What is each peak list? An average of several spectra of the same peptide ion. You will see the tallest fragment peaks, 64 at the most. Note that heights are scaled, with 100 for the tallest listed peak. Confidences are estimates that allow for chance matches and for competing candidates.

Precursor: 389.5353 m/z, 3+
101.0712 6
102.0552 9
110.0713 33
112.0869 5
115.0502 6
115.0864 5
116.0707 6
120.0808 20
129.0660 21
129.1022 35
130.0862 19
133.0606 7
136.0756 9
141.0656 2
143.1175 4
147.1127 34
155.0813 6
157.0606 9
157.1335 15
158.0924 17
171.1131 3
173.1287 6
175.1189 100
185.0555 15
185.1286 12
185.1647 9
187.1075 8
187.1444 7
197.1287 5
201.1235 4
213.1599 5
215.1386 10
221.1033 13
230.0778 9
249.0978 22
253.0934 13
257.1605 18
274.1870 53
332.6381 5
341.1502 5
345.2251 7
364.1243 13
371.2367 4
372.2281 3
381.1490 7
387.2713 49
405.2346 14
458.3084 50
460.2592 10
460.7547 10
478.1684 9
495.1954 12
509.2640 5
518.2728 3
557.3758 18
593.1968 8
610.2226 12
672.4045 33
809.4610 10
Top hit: NN[Deamidated]QHDVAIVR
Conf.: fair, 75%
Could also be: N[Deamidated]NQHDVAIVR (speculative, 20%)
Explained peaks, assuming the first: 101.0712 is imm Q; 110.0713 is imm H; 112.0869 is imm R-NH3; 143.1175 is VA-CO internal; 157.1335 is AI-CO internal; 158.0924 is y(1)-NH3; 171.1131 is VA internal; 175.1189 is y(1); 185.1286 is AI internal; 185.1647 is IV-CO internal; 213.1599 is IV internal; 230.0778 is b(2); 253.0934 is HD internal; 257.1605 is y(2)-NH3; 274.1870 is y(2); 381.1490 is N[Deamidated]QH internal; 387.2713 is y(3); 405.2346 is y(7) 2+; 458.3084 is y(4); 460.2592 is y(8)-H2O 2+; 460.7547 is y(8)-NH3 2+; 478.1684 is b(4)-NH3; 495.1954 is b(4); 557.3758 is y(5); 593.1968 is b(5)-NH3; 610.2226 is b(5); 672.4045 is y(6); 809.4610 is y(7)

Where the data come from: The sample comes from Escherichia coli. Fragmentation: HCD.